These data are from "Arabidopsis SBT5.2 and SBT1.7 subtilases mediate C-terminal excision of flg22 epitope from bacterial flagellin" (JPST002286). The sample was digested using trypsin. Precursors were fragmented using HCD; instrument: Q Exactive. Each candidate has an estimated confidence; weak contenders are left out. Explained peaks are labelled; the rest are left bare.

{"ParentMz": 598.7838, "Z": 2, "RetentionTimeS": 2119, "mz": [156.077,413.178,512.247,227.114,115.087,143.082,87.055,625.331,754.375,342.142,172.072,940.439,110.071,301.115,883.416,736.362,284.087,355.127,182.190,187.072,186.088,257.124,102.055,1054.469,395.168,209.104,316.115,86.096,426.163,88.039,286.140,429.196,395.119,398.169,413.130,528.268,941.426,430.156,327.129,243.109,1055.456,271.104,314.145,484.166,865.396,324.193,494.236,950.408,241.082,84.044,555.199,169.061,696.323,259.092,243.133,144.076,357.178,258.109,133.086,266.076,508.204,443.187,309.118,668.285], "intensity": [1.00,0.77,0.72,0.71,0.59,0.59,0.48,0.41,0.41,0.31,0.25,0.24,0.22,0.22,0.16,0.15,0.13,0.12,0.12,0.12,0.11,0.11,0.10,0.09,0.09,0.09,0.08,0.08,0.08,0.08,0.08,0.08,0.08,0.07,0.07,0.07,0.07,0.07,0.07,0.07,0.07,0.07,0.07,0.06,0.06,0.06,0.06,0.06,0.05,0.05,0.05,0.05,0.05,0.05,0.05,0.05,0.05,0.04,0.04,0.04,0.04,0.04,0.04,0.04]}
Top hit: unassigned
Observed mass: 1195.553 Da